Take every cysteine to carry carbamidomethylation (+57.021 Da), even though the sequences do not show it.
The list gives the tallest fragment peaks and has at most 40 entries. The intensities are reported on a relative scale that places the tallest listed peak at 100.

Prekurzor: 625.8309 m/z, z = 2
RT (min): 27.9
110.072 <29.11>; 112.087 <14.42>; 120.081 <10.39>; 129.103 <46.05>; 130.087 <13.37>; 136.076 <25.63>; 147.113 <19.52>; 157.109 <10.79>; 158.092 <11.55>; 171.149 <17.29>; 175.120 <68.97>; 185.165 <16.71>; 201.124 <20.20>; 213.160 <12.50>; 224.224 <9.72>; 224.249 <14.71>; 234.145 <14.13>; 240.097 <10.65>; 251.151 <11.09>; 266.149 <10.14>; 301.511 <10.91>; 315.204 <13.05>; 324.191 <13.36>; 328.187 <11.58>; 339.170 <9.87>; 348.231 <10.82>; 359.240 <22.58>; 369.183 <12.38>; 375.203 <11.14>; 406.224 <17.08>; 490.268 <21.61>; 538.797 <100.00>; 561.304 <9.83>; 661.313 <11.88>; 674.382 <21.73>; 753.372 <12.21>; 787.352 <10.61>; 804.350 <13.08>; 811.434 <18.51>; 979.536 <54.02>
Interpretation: SSPPAHLSDAIR
Conf.: 99%
Precursor mass error: +4.6 ppm | Intensity explained: 57% | Cleavages seen: 8 of 11 | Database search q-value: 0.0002 | Taxon: Streptomyces peucetius | Order taken from the database: S8-D9, A10-I11
Identified fragments:
- imm(H), 110.072
- imm(R-NH3), 112.087
- y1-H2O, 157.109
- y1-NH3, 158.092
- y1, 175.120
- internal-LS, 201.124
- internal-HL, 251.151
- internal-PPA, 266.149
- y3, 359.240
- b4, 369.183
- y7++, 406.224
- y9++, 490.268
- y10++, 538.797
- y5, 561.304
- y6, 674.382
- y7, 811.434
- y9, 979.536

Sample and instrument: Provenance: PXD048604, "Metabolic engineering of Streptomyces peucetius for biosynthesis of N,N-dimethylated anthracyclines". The sample material stems from Streptomyces peucetius subsp. caesius. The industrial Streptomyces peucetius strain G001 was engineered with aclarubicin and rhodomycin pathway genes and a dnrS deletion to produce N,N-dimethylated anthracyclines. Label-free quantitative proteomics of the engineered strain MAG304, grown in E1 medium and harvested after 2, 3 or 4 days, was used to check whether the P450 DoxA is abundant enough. Digest: trypsin. Instrument: Q Exactive HF, HCD.